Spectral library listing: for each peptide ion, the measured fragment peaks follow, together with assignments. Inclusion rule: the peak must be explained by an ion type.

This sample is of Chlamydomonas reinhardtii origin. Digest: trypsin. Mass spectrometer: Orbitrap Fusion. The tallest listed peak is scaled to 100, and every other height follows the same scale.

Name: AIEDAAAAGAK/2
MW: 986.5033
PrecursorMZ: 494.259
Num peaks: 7
157.134 100 a2
185.129 17 b2
275.171 15 y3
346.207 17 y4
488.281 17 y6
674.347 18 y8
803.389 77 y9
How sure: 99%

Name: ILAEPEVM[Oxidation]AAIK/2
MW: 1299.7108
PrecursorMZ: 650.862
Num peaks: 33
102.055 3 imm E
130.086 3 y1-NH3
147.112 8 y1
157.133 4 internal-LA-CO
173.092 3 internal-AE-CO
185.128 13 internal-LA
199.180 100 a2
201.086 17 internal-AE
227.102 8 internal-EP
227.175 90 b2
260.198 3 y2
290.116 2 internal-M[Oxidation]AA
298.212 38 b3
314.170 9 internal-LAE
326.171 9 internal-PEV
399.262 3 a4
402.271 10 y4
405.737 3 y8-CH4SO^2+
427.253 3 b4
437.738 42 y8^2+
473.202 4 internal-PEVM[Oxidation]
485.305 6 y5-CH4SO
544.242 7 internal-PEVM[Oxidation]A
549.303 11 y5
584.377 8 y6-CH4SO
648.377 13 y6
777.413 3 y7
810.471 61 y8-CH4SO
874.467 72 y8
939.513 3 y9-CH4SO
1003.508 10 y9
1010.549 30 y10-CH4SO
1074.548 30 y10
How sure: 99%

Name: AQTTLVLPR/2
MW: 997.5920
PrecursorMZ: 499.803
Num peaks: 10
72.081 12 imm V
86.097 28 imm L/I
183.076 38 b2-NH3
200.102 59 b2
272.170 16 y2
385.256 36 y3
484.322 40 y4
597.408 36 y5
698.454 57 y6
799.501 100 y7
How sure: 99%